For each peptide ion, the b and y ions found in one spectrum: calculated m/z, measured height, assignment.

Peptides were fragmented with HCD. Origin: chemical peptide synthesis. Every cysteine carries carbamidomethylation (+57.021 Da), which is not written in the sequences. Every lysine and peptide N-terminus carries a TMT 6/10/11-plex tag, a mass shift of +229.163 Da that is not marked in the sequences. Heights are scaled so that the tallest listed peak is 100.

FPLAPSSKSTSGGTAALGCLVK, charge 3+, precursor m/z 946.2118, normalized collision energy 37
-----
376.2757	63% "y1"
377.2386	100% "b1"
474.2914	7% "b2"
475.3441	21% "y2"
587.3754	23% "b3"
588.4282	9% "y3"
643.8973	5% "b8²⁺"
658.4125	32% "b4"
687.4133	6% "b9²⁺"
737.9371	4% "b10²⁺"
748.4589	6% "y4"
781.4531	4% "b11²⁺"
805.4803	26% "y5"
809.9639	2% "b12²⁺"
838.4746	4% "b13²⁺"
842.4974	2% "b6"
888.9985	7% "b14²⁺"
918.5644	12% "y6"
924.5170	7% "b15²⁺"
929.5294	2% "b7"
954.5530	3% "y15²⁺"
960.0356	9% "b16²⁺"
989.6015	9% "y7"
998.0691	3% "y16²⁺"
1016.5776	6% "b17²⁺"
1045.0884	2% "b18²⁺"
1060.6387	5% "y8"
1090.1115	30% "y18²⁺"
1125.1036	3% "b19²⁺"
1125.6300	13% "y19²⁺"
1161.6863	2% "y9"
1181.6456	2% "b20²⁺"
1182.1721	3% "y20²⁺"
1218.7078	2% "y10"
1230.6985	22% "y21²⁺"
1231.1799	24% "b21²⁺"
1275.7292	4% "y11"
1362.7612	3% "y12"
1550.8409	2% "y14"
-----

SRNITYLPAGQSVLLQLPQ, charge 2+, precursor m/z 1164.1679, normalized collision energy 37
-----
147.0764	14% "y1"
244.1292	95% "y2"
357.2133	13% "y3"
623.3613	13% "b9²⁺"
651.8720	8% "b10²⁺"
715.9013	44% "b11²⁺"
759.4173	100% "b12²⁺"
801.4780	5% "b5"
808.9515	84% "b13²⁺"
865.4935	86% "b14²⁺"
922.0356	26% "b15²⁺"
964.5413	19% "b6"
986.0649	25% "b16²⁺"
1077.6254	35% "b7"
1245.7153	5% "b9"
1302.7367	6% "b10"
-----

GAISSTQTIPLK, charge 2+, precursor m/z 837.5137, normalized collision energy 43
-----
287.1917	28% "b1"
358.2288	67% "b2"
376.2757	74% "y1"
471.3128	43% "b3"
489.3598	10% "y2"
558.3448	26% "b4"
586.4125	100% "y3"
645.3769	26% "b5"
699.4966	9% "y4"
746.4246	18% "b6"
874.4832	35% "b7"
975.5308	25% "b8"
-----

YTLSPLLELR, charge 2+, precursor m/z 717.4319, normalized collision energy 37
-----
175.1190	62% "y1"
288.2030	100% "y2"
393.2336	42% "b1"
417.2456	5% "y3"
494.2812	34% "b2"
530.3297	4% "y4"
607.3653	32% "b3"
643.4138	2% "y5"
694.3973	70% "b4"
740.4665	25% "y6"
791.4501	2% "b5"
827.4985	24% "y7"
904.5341	52% "b6"
940.5826	19% "y8"
1017.6182	20% "b7"
1041.6302	43% "y9"
1146.6608	33% "b8"
1259.7449	9% "b9"
-----

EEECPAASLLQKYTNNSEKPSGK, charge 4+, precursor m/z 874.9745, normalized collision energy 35
-----
359.2128	24% "b1"
376.2757	46% "y1"
433.2972	12% "y2"
487.8236	47% "y5²⁺"
488.2554	19% "b2"
520.3292	6% "y3"
552.3448	8% "y6²⁺"
595.8609	18% "y7²⁺"
617.2980	14% "b3"
617.3820	100% "y4"
652.8824	14% "y8²⁺"
709.9038	15% "y9²⁺"
723.4141	17% "y13³⁺"
760.4277	26% "y10²⁺"
761.1088	28% "y14³⁺"
777.3286	54% "b4"
798.8035	8% "y15³⁺"
827.8142	12% "y16³⁺"
841.9594	38% "y11²⁺"
851.4932	10% "y17³⁺"
907.5232	35% "y19³⁺"
907.9897	25% "b12²⁺"
960.8387	86% "b19³⁺"
989.5214	24% "b13²⁺"
1003.8809	13% "y21³⁺"
1016.4556	18% "b7"
1020.5883	19% "y12²⁺"
1040.0453	10% "b14²⁺"
1084.6176	43% "y13²⁺"
1097.0668	11% "b15²⁺"
1141.1595	22% "y14²⁺"
1154.0883	10% "b16²⁺"
1216.5718	13% "b9"
1241.2177	11% "y16²⁺"
1262.1255	20% "b18²⁺"
1276.7362	8% "y17²⁺"
1329.6558	11% "b10"
1360.7811	14% "y19²⁺"
-----